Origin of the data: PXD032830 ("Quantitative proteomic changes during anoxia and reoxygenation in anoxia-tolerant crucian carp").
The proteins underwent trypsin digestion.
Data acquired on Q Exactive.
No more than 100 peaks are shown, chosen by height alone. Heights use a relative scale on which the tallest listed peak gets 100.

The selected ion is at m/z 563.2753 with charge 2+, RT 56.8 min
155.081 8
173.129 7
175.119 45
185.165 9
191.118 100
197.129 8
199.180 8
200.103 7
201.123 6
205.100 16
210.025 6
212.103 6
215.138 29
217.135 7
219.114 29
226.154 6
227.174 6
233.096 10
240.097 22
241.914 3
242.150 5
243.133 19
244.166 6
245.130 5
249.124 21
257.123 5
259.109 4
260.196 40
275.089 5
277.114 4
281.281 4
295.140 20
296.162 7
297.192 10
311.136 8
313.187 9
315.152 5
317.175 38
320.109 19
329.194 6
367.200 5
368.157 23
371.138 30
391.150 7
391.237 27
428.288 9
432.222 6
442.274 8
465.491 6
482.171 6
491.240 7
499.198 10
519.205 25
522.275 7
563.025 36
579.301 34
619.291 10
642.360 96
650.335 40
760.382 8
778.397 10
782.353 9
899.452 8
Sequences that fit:
1) AFEQAGMMLK, 99%
PTMs: none
Error: +0.2 ppm
Cleavages seen: 7 of 9
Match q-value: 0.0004
Measured neutral mass: 1124.536 Da
Stretches of unproven order: A1-F2, L9-K10
Peaks accounted for: 191.12 a2, 650.34 y6, 260.20 y2, 579.30 y5, 219.11 b2, 391.24 y3, 320.11 internal GMM, 778.40 y7, 522.28 y4, 257.12 internal QAG